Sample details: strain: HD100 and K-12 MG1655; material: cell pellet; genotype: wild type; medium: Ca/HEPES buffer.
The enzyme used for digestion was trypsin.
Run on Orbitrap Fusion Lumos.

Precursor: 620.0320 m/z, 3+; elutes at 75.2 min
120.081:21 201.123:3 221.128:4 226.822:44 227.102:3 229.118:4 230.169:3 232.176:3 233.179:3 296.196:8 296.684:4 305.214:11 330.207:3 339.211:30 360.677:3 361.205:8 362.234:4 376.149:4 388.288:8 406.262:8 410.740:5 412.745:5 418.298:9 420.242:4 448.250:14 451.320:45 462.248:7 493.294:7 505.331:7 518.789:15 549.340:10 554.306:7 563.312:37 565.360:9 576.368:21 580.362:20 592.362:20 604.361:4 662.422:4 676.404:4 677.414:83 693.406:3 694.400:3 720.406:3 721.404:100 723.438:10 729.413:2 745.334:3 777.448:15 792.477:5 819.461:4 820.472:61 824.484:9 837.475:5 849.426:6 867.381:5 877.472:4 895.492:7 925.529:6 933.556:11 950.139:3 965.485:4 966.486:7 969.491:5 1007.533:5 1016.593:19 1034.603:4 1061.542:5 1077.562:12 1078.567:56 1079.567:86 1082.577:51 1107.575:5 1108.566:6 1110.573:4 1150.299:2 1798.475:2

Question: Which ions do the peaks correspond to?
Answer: 721.404 = b4+, 677.414 = y3+, 820.472 = b5+, 451.320 = y1+, 339.211 = y3++, 120.081 = immonium F, 580.362 = y2+, 592.362 = b3+, 1016.593 = b7-H2O+, 305.214 = cleaved tag, 933.556 = b6+, 824.484 = y4+, 406.262 = b1+, 493.294 = b2+, 925.529 = y5+, 792.477 = a5+, 412.745 = y4++, 229.118 = internal VE, 1034.603 = b7+, 330.207 = y3-H2O++, 693.406 = a4+, 227.102 = internal PE, 201.123 = internal VE-CO

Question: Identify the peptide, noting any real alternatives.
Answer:
- (+304.21)-TSVEVITFPEK(+304.21) (0.99)

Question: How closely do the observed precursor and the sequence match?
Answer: Taking 620.0321 as the calculated m/z, the error equals -0.2 ppm.

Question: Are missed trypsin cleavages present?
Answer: Missed sites: 0.